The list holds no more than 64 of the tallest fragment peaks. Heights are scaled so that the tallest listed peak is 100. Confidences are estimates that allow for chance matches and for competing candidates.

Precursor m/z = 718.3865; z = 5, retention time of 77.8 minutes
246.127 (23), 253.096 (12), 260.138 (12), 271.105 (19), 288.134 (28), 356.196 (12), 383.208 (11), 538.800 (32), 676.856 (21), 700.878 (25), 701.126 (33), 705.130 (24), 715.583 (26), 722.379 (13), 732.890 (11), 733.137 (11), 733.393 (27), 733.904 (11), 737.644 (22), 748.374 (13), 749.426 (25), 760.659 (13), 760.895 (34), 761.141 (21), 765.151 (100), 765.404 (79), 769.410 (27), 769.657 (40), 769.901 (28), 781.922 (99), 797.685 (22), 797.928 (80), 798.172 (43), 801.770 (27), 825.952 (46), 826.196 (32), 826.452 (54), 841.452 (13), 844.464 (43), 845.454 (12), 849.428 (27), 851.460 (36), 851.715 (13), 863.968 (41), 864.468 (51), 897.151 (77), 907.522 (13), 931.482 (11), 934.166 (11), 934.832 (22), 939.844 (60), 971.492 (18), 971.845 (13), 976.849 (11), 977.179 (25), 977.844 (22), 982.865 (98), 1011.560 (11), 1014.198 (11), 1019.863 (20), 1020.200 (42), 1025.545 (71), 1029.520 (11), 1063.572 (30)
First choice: WTLLQEQGTKTVRQNLEPLFEQYINNLRR 90%
Molecular formula: C160H255N47O47; Bond coverage: 11 of 28; Order not shown by the fragments: W1-T2, G8-T9, T11-E17, F20-E21, Q22-R29
Fragment annotation: 260.14 a2, 288.13 b2, 383.21 b3-18, 538.80 y8^2, 676.86 y10^2, 733.39 y11^2, 781.92 y12^2, 801.77 y19^3, 826.45 b14-18^2, 844.46 y20^3, 897.15 y22^3, 939.84 y23^3, 982.87 y24^3, 1025.55 y25^3

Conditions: In terms of species, the sample is from Homo sapiens. Sample conditions: material: urine; method: MStern blot, Q Exactive, 75 min gradient, DDA. Protease: trypsin. The experiment used HCD for fragmentation.